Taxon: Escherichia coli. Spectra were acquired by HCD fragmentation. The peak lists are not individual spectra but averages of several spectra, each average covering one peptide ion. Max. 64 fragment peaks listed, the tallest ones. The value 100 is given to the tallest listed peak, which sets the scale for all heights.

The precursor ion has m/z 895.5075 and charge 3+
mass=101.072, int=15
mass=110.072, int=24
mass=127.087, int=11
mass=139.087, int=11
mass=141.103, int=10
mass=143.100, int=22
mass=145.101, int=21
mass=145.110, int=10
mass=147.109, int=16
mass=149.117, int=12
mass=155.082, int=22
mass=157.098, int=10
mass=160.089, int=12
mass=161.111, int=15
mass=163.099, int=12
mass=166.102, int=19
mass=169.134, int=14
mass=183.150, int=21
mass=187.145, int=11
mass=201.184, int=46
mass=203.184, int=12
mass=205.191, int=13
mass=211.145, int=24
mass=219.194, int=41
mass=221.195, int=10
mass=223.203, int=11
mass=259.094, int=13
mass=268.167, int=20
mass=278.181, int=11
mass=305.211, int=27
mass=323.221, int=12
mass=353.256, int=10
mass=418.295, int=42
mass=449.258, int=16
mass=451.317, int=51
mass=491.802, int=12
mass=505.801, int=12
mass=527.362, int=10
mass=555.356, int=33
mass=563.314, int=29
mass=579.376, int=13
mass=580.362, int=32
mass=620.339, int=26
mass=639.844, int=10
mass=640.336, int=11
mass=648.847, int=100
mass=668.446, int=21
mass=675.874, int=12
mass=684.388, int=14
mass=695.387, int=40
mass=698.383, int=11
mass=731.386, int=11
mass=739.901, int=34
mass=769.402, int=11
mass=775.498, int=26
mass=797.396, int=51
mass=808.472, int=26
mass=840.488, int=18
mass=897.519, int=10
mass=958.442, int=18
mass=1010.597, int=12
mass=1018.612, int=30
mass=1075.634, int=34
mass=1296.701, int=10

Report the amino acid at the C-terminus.
The residue is lysine (K).

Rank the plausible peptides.
[iTRAQ8plex]-LHIGDGLDNGVTIGPLIDEK[iTRAQ8plex] [high]

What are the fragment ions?
110.072 = imm. H; 127.087 = internal GP-CO; 155.082 = internal GP; 157.098 = internal GV; 183.150 = internal PL-CO; 211.145 = internal PL; 268.167 = internal IGP; 278.181 = b(2) 2+; 305.211 = cleaved tag; 418.295 = b(1); 449.258 = b(6) 2+; 451.317 = y(1); 505.801 = b(7) 2+; 527.362 = a(2); 555.356 = b(2); 563.314 = b(8) 2+; 580.362 = y(2); 620.339 = b(9) 2+; 639.844 = b(10)-H2O 2+; 640.336 = b(10)-NH3 2+; 648.847 = b(10) 2+; 668.446 = b(3); 695.387 = y(3); 698.383 = b(11) 2+; 739.901 = b(12)-H2O 2+; 808.472 = y(4); 840.488 = b(5); 897.519 = b(6); 1010.597 = b(7); 1018.612 = y(6); 1075.634 = y(7); 1296.701 = b(10)

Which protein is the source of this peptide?
Succinate-semialdehyde dehydrogenase [NADP(+)] GabD (gabD, P25526), residues 316 to 335.